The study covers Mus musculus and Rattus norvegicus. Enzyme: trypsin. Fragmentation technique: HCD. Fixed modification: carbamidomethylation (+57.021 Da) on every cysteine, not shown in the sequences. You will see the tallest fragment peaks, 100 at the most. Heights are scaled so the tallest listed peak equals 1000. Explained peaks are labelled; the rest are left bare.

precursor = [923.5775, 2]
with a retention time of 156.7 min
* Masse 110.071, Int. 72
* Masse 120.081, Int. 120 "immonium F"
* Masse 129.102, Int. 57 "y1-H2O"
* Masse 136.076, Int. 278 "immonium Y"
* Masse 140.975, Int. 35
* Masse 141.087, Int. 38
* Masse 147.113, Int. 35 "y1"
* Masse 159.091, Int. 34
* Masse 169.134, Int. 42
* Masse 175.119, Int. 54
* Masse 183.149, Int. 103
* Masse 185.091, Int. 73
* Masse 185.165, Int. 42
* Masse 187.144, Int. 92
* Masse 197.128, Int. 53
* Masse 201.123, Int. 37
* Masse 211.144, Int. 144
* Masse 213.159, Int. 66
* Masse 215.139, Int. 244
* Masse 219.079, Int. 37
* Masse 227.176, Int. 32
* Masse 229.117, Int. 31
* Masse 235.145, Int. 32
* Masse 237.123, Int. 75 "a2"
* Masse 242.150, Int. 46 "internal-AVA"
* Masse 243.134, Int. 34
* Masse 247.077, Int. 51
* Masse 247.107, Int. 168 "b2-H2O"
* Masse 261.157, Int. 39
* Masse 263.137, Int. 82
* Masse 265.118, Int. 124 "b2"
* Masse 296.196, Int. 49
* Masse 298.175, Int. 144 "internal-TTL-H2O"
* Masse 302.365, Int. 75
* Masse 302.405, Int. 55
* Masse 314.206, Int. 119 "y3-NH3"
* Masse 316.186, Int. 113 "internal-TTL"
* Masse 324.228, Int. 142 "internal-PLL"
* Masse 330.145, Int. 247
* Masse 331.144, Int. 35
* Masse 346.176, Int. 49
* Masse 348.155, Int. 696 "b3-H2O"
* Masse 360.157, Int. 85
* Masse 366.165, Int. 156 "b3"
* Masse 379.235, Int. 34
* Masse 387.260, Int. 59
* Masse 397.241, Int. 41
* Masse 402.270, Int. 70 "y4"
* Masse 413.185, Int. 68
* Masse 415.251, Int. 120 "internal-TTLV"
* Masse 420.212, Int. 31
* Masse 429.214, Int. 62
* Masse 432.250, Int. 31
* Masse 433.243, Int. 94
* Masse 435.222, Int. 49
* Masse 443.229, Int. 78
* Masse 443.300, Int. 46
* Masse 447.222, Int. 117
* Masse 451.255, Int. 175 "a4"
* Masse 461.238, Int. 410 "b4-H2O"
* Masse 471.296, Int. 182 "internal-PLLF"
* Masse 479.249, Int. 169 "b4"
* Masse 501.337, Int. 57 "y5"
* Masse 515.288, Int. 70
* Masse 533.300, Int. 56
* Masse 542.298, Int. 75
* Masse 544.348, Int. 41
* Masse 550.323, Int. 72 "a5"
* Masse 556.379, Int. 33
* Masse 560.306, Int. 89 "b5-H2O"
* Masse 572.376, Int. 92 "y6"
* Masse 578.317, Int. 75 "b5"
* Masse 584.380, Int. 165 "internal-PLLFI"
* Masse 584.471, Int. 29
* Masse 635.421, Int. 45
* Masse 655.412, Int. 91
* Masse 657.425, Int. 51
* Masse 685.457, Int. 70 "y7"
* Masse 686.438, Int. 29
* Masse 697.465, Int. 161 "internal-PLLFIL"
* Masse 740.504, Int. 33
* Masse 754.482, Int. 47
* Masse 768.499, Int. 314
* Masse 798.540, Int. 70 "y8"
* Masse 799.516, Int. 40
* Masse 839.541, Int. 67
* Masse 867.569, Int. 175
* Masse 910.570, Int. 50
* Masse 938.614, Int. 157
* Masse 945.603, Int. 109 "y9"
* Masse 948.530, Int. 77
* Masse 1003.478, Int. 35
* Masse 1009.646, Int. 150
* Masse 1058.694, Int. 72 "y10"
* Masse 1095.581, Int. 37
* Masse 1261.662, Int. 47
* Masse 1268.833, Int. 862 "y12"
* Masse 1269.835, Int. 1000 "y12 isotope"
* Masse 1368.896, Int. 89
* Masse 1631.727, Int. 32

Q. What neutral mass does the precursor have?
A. From (m/z − 1.00728) × 2 we get 1845.140 Da.

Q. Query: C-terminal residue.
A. Lysine (K)

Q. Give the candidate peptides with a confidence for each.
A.
* YTTLVPLLFILAVAAIK (prob. 99%)

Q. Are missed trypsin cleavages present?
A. Zero missed sites.

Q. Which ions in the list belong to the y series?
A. y1, y4, y5, y6, y7, y8, y9, y10 and y12.